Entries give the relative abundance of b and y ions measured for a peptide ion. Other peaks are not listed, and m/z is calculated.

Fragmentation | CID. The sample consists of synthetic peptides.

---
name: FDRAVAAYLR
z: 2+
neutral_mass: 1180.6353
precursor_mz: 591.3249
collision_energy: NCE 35
peak_list:
- [175.119, 0.08, "y1"]
- [288.203, 0.03, "y2"]
- [330.677, 0.04, "b6²⁺"]
- [366.195, 0.01, "b7²⁺"]
- [419.204, 0.74, "b3"]
- [447.727, 0.01, "b8²⁺"]
- [451.266, 0.03, "y3"]
- [460.277, 0.02, "y8²⁺"]
- [490.241, 0.09, "b4"]
- [522.303, 0.05, "y4"]
- [593.341, 0.01, "y5"]
- [660.346, 0.11, "b6"]
- [692.409, 0.10, "y6"]
- [731.383, 0.29, "b7"]
- [763.446, 1.00, "y7"]
- [894.447, 0.30, "b8"]
- [1007.531, 0.21, "b9"]

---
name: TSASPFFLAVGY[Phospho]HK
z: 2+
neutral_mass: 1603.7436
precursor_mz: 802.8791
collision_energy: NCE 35
peak_list:
- [260.124, 0.07, "b3"]
- [284.172, 0.06, "y2"]
- [347.156, 0.08, "b4"]
- [434.210, 0.04, "y7²⁺"]
- [444.209, 0.06, "b5"]
- [527.201, 0.11, "y3"]
- [581.278, 0.13, "y9²⁺"]
- [584.223, 0.50, "y4"]
- [591.277, 0.09, "b6"]
- [629.805, 1.00, "y10²⁺"]
- [673.321, 0.74, "y11²⁺"]
- [683.291, 0.37, "y5"]
- [708.839, 0.47, "y12²⁺"]
- [729.826, 0.43, "b13²⁺"]
- [738.346, 0.33, "b7"]
- [752.355, 0.29, "y13²⁺"]
- [754.328, 0.76, "y6"]
- [851.430, 0.13, "b8"]
- [867.412, 0.36, "y7"]
- [922.467, 0.10, "b9"]
- [1014.481, 0.19, "y8"]
- [1021.535, 0.15, "b10"]
- [1078.557, 0.06, "b11"]
- [1161.549, 0.12, "y9"]
- [1258.602, 0.52, "y10"]
- [1321.586, 0.07, "b12"]
- [1345.634, 0.10, "y11"]
- [1416.671, 0.08, "y12"]
- [1458.645, 0.13, "b13"]

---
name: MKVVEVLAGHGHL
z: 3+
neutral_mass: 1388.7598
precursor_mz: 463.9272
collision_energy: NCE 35
peak_list:
- [132.102, 0.01, "y1"]
- [232.124, 0.06, "y4²⁺"]
- [260.143, 0.08, "b2"]
- [260.635, 0.08, "y5²⁺"]
- [269.161, 0.10, "y2"]
- [294.165, 0.03, "b5²⁺"]
- [296.154, 0.28, "y6²⁺"]
- [326.182, 0.13, "y3"]
- [343.699, 0.14, "b6²⁺"]
- [352.696, 0.30, "y7²⁺"]
- [359.211, 0.08, "b3"]
- [400.241, 0.15, "b7²⁺"]
- [402.230, 0.28, "y8²⁺"]
- [435.760, 0.44, "b8²⁺"]
- [458.280, 0.43, "b4"]
- [516.285, 0.24, "y10²⁺"]
- [520.263, 0.63, "y5"]
- [532.800, 0.10, "b10²⁺"]
- [561.310, 0.18, "b11²⁺"]
- [565.819, 0.59, "y11²⁺"]
- [587.322, 0.27, "b5"]
- [591.300, 0.87, "y6"]
- [629.840, 1.00, "b12²⁺"]
- [686.391, 0.47, "b6"]
- [704.384, 0.23, "y7"]
- [799.475, 0.18, "b7"]
- [803.452, 0.05, "y8"]
- [870.512, 0.03, "b8"]
- [927.533, 0.01, "b9"]
- [932.495, 0.05, "y9"]
- [1031.563, 0.03, "y10"]

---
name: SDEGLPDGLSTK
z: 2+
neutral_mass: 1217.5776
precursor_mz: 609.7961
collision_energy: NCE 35
peak_list:
- [203.066, 0.02, "b2"]
- [332.109, 0.02, "b3"]
- [335.193, 0.03, "y3"]
- [359.193, 0.02, "y7²⁺"]
- [389.130, 0.02, "b4"]
- [502.214, 0.40, "b5"]
- [505.298, 0.02, "y5"]
- [508.767, 0.05, "y10²⁺"]
- [717.378, 1.00, "y7"]
- [830.462, 0.03, "y8"]
- [884.400, 0.02, "b9"]
- [887.483, 0.09, "y9"]
- [1016.526, 0.02, "y10"]